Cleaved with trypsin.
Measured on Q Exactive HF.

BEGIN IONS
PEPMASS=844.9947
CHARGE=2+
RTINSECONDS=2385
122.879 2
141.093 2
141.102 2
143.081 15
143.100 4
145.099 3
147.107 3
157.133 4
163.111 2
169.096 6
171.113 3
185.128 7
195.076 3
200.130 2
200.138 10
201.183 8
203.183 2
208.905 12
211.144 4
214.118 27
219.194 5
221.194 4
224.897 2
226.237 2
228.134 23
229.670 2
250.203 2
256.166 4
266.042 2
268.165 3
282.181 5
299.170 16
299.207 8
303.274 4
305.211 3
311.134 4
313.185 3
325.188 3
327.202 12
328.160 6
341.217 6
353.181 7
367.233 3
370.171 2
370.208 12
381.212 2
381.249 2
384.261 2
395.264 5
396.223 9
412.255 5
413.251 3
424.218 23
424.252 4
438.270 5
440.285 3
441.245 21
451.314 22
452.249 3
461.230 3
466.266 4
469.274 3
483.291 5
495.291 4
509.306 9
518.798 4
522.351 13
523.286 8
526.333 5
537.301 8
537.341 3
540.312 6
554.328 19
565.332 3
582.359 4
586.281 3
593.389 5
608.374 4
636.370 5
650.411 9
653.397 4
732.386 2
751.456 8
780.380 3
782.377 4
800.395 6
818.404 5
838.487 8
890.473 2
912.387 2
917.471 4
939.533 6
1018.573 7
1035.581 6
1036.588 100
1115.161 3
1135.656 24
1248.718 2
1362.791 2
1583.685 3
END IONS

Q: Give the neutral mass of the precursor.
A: 1687.975 Da; that is (m/z − 1.00728) times 2.

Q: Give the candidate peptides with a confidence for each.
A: AAALNIVPTSTGAAK(itraq8), very strong

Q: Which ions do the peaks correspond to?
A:
m/z 143.08: b2
m/z 157.13: int(AL-CO)
m/z 185.13: int(AL)
m/z 200.14: int(LN-CO)
m/z 214.12: b3
m/z 228.13: int(LN)
m/z 256.17: int(AAL)
m/z 299.17: int(ALN)
m/z 299.21: a4
m/z 305.21: whole tag
m/z 327.20: b4
m/z 341.22: int(LNI)
m/z 370.21: int(AALN)
m/z 412.26: int(ALNI)
m/z 413.25: a5
m/z 424.22: b5-NH3
m/z 424.25: int(NIVP)
m/z 440.29: int(LNIV)
m/z 441.25: b5
m/z 451.31: y1
m/z 518.80: y8²⁺
m/z 522.35: y2
m/z 526.33: a6
m/z 537.30: b6-NH3
m/z 554.33: b6
m/z 593.39: y3
m/z 636.37: b7-NH3
m/z 650.41: y4
m/z 653.40: b7
m/z 751.46: y5
m/z 838.49: y6
m/z 939.53: y7
m/z 1018.57: y8-H2O
m/z 1036.59: y8
m/z 1135.66: y9
m/z 1362.79: y11

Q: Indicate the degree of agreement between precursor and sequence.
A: Expected m/z 844.9960; deviation -1.6 ppm.